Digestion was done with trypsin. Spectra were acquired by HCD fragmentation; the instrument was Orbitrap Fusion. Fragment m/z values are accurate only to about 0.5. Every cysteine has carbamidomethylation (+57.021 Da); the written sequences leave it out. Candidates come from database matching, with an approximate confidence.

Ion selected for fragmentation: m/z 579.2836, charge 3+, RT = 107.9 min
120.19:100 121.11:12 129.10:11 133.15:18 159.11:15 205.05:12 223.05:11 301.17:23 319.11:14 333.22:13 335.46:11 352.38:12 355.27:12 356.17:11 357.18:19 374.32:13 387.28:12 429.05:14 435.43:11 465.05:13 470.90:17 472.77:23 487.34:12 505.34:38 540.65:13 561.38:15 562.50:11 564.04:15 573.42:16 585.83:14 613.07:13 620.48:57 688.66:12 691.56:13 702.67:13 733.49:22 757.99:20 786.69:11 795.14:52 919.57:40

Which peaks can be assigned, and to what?
| m/z | ion |
|---|---|
| 374.32 | y3 |
| 505.34 | y4 |
| 620.48 | y5 |
| 733.49 | y6 |
| 919.57 | y7 |
| 702.67 | y11++ |
| 795.14 | y13++ |
| 205.05 | b2 |
| 333.22 | b3 |
| 487.34 | y4-H2O |
| 573.42 | p-H2O+++ |
| 120.19 | imm F |
| 159.11 | imm W |

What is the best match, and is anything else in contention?
FGQFSHLWIDMAQR
Certainty: 99%

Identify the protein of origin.
Serine--glyoxylate aminotransferase (KEC54_10185, A0AAX3WMZ9), residues 92 to 105 (shared; other genes: 1).

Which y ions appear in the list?
y3, y4, y5, y6, y7, y11 and y13.

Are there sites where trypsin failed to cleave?
There are none.

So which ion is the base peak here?
The ion imm F gives the peak at m/z 120.19; it corresponds to the immonium ion of phenylalanine.